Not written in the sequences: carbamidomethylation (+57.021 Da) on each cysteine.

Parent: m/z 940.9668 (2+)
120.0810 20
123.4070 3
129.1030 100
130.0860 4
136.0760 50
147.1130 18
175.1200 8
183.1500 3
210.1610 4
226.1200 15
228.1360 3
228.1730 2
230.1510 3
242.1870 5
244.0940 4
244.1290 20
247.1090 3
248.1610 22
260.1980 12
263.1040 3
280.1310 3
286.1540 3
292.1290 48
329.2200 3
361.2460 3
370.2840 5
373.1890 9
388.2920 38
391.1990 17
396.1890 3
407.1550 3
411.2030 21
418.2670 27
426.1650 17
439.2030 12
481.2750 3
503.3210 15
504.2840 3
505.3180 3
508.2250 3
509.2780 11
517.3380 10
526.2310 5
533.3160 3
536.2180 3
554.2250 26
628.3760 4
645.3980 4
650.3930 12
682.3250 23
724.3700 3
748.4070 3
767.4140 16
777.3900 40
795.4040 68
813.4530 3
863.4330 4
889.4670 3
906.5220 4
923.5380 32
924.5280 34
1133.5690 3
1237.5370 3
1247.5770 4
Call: KVTGFTNDEEDQVGLTK, 0.99
Mods: none; Monoisotopic mass: 1879.9163 Da; Precursor error: +1.4 ppm; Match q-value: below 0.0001; Protein: D-lactate dehydratase (NCU06603, Q7S9R2); Protein positions: 163-179
Fragment assignments: [(129.1030, "y1-H2O"), (418.2670, "y4"), (248.1610, "y2"), (120.0810, "Imm-F"), (147.1130, "y1"), (517.3380, "y5"), (210.1610, "b2-H2O"), (645.3980, "y6"), (1247.5770, "y11"), (130.0860, "y1-NH3"), (863.4330, "b8"), (628.3760, "y6-NH3"), (748.4070, "b7"), (230.1510, "y2-H2O"), (889.4670, "y8"), (505.3180, "a5"), (533.3160, "b5"), (329.2200, "b3"), (361.2460, "y3"), (228.1730, "b2")]

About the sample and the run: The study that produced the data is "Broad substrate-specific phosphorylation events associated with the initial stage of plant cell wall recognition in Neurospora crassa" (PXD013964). Taxon: Neurospora crassa. Recorded for this sample: strain: FGSC 2489; genotype: wild type; medium: Vogel's salts, pre-grown on 2% sucrose; treatment: D-galacturonic acid + L-rhamnose; dose: 1 mM each; time: 2 minute. The proteins had been digested by trypsin. MS instrument: Q Exactive.